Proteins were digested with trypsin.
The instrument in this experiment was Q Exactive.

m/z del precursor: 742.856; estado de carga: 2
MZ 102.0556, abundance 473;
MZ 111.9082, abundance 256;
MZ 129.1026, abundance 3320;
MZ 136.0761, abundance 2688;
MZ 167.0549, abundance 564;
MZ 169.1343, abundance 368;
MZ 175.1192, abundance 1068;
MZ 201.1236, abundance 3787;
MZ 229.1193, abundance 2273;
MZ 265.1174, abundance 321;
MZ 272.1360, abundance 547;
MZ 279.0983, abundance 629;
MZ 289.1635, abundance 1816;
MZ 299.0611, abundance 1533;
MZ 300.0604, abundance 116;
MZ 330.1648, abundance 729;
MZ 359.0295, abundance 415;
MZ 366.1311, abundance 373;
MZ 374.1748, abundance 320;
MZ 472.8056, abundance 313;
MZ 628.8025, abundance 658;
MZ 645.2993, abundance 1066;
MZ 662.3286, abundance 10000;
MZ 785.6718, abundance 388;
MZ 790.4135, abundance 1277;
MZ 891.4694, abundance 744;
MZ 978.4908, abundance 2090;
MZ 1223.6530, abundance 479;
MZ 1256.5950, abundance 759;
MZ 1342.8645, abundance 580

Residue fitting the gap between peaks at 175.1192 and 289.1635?
Difference 114.0443, in line with asparagine (N) (residue mass 114.0429).

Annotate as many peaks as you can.
y1 175.12; y2 289.16; y5 662.33; y6 790.41; y7 891.47; y8 978.49; y10 1256.60; y10²⁺ 628.80; b2 229.12; y2-NH3 272.14; y5-NH3 645.30; b3-H2O 374.17; a2 201.12; int(YD) 279.10; int(YDS) 366.13; immonium E 102.06; immonium Y 136.08

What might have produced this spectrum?
VEYDSTKPFENR
Chance of being right: 99%

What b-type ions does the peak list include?
b2.